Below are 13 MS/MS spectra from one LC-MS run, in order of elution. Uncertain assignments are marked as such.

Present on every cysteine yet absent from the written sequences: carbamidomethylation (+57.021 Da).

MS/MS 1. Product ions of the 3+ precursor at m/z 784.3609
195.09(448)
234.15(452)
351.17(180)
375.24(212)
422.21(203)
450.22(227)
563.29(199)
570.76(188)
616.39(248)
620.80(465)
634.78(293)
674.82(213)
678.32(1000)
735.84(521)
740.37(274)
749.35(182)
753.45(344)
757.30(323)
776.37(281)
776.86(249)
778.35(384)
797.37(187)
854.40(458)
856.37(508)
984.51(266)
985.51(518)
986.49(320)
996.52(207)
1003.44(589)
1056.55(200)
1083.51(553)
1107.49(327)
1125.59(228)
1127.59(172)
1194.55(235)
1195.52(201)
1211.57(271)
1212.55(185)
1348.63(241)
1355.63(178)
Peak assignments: 234.15: y2+ +SK, 450.22: y4+ +SE, 797.37: y7+ +PSY, 854.40: y8+ +G, 1083.51: y10+ +TQ, 1211.57: y11+ +Q, 1348.63: y12+ +H, 674.82: y12++, 1107.49: y21++, 195.09: b2+ +HG, 757.30: b8+, 856.37: b9+ +V, 1003.44: b10+ +F, 570.76: b11++ +H, 634.78: b12++ +Q, 749.35: b14++ +TQ, 1194.55: y11-NH3+, 778.35: p-H2O+++
Hits:
1) HGESGSMAVFHQTQGPSYSESK 0.99
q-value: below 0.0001
Taxon: Homo sapiens

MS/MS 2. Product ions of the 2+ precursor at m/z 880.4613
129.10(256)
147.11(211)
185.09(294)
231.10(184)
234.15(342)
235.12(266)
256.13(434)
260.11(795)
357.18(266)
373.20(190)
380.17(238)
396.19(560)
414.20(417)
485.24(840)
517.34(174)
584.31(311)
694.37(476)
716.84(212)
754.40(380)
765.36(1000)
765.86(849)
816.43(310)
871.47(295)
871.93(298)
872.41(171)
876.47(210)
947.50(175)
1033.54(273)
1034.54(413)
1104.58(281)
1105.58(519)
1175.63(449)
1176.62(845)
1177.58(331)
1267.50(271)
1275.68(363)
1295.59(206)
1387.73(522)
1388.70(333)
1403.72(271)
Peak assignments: 147.11: y1+ +K, 234.15: y2+ +S, 754.40: y7+, 1387.73: y14+, 694.37: y14++, 260.11: b2+ +MQ, 373.20: b3+ +L, 129.10: y1-H2O+
Hits:
1) MQLPSAAGLHPTGHQSK 0.90
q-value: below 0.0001
Taxon: Homo sapiens

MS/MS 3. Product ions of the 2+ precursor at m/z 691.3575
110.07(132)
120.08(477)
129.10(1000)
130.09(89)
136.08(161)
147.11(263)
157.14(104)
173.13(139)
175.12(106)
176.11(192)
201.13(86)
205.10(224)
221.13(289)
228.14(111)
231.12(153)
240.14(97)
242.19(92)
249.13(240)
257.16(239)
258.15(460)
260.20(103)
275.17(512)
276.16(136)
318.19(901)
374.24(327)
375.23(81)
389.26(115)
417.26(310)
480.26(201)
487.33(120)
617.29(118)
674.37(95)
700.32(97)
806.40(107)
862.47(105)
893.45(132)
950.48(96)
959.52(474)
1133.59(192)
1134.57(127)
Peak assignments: 147.11: y1+ +K, 260.20: y2+ +L, 375.23: y3+ +D, 862.47: y8+, 959.52: y9+ +P, 480.26: y9++, 1133.59: y11+ +SS, 249.13: b2+ +FT, 129.10: y1-H2O+, 130.09: y1-NH3+, 231.12: b2-H2O+, 221.13: a2+, 240.14: int GLS-H2O, 258.15: int GLS, 120.08: imm(F)
Hits:
1) FTSSPGLSTEDLK 0.99
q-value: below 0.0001
Taxon: Homo sapiens

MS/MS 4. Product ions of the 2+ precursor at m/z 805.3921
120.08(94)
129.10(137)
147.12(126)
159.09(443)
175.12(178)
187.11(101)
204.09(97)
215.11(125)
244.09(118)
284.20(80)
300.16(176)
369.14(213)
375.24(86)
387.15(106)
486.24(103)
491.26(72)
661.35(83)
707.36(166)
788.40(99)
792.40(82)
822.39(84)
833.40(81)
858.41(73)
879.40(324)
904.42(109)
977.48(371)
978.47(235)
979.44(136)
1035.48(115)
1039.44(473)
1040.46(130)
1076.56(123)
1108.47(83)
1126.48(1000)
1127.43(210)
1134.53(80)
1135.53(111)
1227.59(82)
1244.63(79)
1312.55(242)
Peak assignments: 147.12: y1+ +K, 491.26: y4+ +TEN, 661.35: y6+ +GL, 792.40: y7+ +M, 977.48: y9+ +GQ, 1076.56: y10+ +V, 387.15: b3+ +EEQ, 129.10: y1-H2O+, 369.14: b3-H2O+, 120.08: imm(F)
Hits:
1) EEQFVGQMGLTENK 0.99
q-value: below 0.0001
Taxon: Homo sapiens

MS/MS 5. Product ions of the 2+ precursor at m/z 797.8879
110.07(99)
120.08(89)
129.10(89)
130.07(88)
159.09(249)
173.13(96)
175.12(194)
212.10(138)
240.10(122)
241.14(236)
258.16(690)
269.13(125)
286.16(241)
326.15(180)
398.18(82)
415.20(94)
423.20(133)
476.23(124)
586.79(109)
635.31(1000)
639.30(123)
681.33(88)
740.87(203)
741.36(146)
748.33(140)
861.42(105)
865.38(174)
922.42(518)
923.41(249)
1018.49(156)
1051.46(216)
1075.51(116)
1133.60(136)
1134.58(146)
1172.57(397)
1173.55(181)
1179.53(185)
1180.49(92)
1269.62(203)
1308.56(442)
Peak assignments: 175.12: y1+ +R, 1018.49: y9+, 1075.51: y10+ +G, 1172.57: y11+ +P, 1269.62: y12+ +P, 635.31: y12++, 740.87: y15++ +PGG, 269.13: b4+, 326.15: b5+ +G, 423.20: b6+ +P
Hits:
1) GGPGGPPGPLMEQMGGR 0.90
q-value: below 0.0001
Taxon: Homo sapiens

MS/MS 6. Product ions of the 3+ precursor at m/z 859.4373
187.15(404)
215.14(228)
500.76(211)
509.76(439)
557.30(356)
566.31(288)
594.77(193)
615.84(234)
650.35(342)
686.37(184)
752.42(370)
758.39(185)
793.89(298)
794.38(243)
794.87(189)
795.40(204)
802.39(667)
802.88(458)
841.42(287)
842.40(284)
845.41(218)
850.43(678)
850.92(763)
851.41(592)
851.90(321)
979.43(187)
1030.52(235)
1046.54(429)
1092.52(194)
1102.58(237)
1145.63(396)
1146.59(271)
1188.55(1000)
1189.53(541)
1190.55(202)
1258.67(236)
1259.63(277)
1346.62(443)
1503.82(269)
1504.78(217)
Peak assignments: 1188.55: y10+, 594.77: y10++, 1346.62: y12+ +SA, 509.76: b9++, 566.31: b10++ +L, 615.84: b11++ +V, 500.76: b9-H2O++, 557.30: b10-H2O++, 650.35: b12-H2O++, 686.37: b13-NH3++
Hits:
1) NPDRPTHLSLVSAPEVEDDSLER 0.60

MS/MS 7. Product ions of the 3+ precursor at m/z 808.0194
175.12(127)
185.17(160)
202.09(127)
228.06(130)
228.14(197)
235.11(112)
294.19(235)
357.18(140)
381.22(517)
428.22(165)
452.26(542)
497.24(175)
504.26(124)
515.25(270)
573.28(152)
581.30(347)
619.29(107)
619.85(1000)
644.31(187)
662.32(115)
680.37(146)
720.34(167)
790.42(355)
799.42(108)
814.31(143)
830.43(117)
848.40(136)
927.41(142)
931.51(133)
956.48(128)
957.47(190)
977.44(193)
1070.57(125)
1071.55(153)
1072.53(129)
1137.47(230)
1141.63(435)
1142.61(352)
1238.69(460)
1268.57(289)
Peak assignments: 175.12: y1+ +R, 504.26: y4+ +NQS, 619.29: y5+ +D, 720.34: y6+ +T, 848.40: y7+ +Q, 977.44: y8+ +E, 1137.47: y9+ +C, 814.31: b6+, 927.41: b7+ +L
Hits:
1) YCDFDILVQMCEQTDNQSR 0.99
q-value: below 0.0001
Taxon: Homo sapiens

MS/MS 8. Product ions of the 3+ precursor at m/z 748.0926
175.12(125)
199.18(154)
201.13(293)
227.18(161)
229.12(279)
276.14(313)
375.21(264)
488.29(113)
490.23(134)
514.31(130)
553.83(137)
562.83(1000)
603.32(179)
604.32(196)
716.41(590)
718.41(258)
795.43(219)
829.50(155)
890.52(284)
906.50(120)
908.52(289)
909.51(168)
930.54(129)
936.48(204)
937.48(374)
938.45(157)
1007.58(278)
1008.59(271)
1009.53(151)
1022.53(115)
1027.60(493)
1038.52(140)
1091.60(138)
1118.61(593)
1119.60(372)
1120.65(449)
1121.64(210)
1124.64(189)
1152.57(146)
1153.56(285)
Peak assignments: 175.12: y1+ +R, 716.41: y7+, 829.50: y8+ +L, 930.54: y9+ +T, 1027.60: y10+ +P, 514.31: y10++, 1124.64: y11+ +P, 562.83: y11++, 227.18: b2+ +LL, 890.52: b8+, 1118.61: b10+ +PM, 553.83: y11-H2O++, 199.18: a2+, 1121.64: p++
Hits:
1) LLIQVGHEPMPPTLGTNVLGR 0.90
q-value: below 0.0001
Taxon: Homo sapiens

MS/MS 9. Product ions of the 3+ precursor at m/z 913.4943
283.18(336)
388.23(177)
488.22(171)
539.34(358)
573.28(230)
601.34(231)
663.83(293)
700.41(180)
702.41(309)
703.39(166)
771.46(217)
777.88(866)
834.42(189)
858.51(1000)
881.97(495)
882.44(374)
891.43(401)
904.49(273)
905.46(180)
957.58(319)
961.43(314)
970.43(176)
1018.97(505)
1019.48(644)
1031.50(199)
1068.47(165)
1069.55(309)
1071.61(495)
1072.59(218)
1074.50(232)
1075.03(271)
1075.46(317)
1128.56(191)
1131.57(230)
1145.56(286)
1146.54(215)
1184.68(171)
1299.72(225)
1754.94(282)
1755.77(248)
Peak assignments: 771.46: y7+, 858.51: y8+ +S, 957.58: y9+ +V, 1071.61: y10+ +N, 1184.68: y11+ +L, 1299.72: y12+ +D, 970.43: b8+, 663.83: b11++ +VEQ, 777.88: b13++ +LD, 834.42: b14++ +L, 891.43: b15++ +N, 1069.55: b19++, 882.44: b15-H2O++
Hits:
1) IGYFSQHHVEQLDLNVSAVELLAR 0.90
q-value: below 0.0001
Taxon: Homo sapiens

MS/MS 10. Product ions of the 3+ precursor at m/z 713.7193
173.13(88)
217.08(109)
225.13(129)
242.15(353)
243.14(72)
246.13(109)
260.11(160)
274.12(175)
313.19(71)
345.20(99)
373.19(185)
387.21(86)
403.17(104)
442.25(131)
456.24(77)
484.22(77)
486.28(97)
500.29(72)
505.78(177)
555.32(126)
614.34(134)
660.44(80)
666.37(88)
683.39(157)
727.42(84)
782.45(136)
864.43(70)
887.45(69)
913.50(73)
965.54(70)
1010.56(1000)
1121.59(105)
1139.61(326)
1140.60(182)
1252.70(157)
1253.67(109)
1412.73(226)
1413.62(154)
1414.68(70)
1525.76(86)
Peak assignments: 887.45: y7+, 1525.76: y13+, 614.34: b7+, 1252.70: b13+
Hits:
1) GTVSGVLLVTPNNIMFDPHK 0.60

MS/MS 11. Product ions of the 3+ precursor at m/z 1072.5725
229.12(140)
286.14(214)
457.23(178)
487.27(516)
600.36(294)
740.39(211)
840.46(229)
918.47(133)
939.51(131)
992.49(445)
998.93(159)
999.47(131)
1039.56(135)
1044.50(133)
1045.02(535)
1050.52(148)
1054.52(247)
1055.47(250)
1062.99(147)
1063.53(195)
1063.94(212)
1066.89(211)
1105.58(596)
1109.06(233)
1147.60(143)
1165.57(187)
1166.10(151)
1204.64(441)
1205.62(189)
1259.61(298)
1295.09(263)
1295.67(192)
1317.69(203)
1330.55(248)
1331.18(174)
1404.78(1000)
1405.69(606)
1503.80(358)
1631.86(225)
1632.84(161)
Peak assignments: 840.46: y7+, 939.51: y8+ +V, 1147.60: y10+ +HA, 918.47: y16++, 1045.02: y19++ +PGV, 1109.06: y20++ +K, 229.12: b2+ +EV, 457.23: b4+ +LD, 1066.89: p-NH3+++
Hits:
1) EVLDVAAGMIKPGVTTEEIDHAVHLACIAR 0.90
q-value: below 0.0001
Taxon: Homo sapiens

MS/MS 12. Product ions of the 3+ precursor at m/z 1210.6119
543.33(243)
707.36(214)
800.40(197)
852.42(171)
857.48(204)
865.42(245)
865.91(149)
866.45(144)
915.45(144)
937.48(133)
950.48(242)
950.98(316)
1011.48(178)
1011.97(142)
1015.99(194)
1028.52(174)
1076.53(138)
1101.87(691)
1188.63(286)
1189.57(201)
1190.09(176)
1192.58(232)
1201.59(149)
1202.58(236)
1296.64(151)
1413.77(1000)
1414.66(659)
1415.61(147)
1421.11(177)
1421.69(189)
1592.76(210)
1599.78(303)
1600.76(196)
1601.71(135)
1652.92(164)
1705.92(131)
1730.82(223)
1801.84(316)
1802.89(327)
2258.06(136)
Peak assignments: 543.33: y5+, 857.48: y7+ +KW, 707.36: y12++, 1599.78: y13+ +W, 800.40: y13++, 1730.82: y14+ +M, 865.91: y14++, 1801.84: y15+ +A, 950.98: y16++ +V, 1076.53: y18++ +NH, 1202.58: b10+, 1592.76: b13+ +LYN, 865.42: b14++ +H, 950.48: b16++ +VA, 1015.99: b17++ +M
Hits:
1) DLVPNHLSYYLYNHVAMWPEQSDKWPTAVR 0.90
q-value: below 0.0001
Taxon: Homo sapiens

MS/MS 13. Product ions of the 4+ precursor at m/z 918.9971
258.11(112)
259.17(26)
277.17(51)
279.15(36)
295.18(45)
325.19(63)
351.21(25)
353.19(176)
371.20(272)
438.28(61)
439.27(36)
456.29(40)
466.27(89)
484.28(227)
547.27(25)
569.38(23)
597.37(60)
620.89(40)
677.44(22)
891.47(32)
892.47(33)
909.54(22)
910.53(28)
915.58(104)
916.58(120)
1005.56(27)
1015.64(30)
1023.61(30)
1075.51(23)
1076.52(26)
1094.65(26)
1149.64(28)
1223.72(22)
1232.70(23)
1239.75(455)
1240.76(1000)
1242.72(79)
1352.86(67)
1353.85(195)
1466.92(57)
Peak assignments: 547.27: b4+
Hits:
1) YHFVPGTTAVLTQTVKPLTLELVEETVQAMEVE 0.60

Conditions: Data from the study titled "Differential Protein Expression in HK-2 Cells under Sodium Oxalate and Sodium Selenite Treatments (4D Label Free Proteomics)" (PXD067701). The material is from Homo sapiens. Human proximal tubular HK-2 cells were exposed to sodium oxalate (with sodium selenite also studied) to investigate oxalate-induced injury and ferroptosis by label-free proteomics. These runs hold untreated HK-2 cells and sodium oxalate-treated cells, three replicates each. Sample details: strain: HK-2; material: cells. The peptides result from digestion with trypsin. Data were collected with HCD fragmentation on Q Exactive.